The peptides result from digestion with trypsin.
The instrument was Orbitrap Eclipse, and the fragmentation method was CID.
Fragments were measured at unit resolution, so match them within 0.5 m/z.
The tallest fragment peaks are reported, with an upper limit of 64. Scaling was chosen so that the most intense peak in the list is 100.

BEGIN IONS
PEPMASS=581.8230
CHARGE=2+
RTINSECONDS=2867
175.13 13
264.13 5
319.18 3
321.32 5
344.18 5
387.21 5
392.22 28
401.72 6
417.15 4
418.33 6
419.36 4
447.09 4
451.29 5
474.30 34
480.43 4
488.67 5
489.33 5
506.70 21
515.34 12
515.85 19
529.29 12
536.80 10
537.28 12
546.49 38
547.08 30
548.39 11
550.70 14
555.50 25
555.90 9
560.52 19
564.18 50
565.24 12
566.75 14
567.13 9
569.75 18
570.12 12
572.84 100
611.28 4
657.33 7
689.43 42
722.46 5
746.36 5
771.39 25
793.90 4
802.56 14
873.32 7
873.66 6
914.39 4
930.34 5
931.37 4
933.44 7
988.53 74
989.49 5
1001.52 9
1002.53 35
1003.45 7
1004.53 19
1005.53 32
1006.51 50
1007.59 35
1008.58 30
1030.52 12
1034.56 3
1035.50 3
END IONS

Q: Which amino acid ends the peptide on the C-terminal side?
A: Arginine [R].

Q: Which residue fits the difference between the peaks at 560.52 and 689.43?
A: For a gap of 128.91, the match is glutamate (E), with residue mass 129.04.

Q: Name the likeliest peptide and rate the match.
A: (+304.21)-SPAELADR
Probability: 0.99
Also possible: none

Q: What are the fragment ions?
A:
175.13: y1
474.30: y4
771.39: y7
392.22: b1
489.33: b2
560.52: b3
689.43: b4
802.56: b5
873.66: b6
988.53: b7
344.18: y3-NH3
657.33: y6-NH3
572.84: precursor-H2O^2
989.49: b7 13C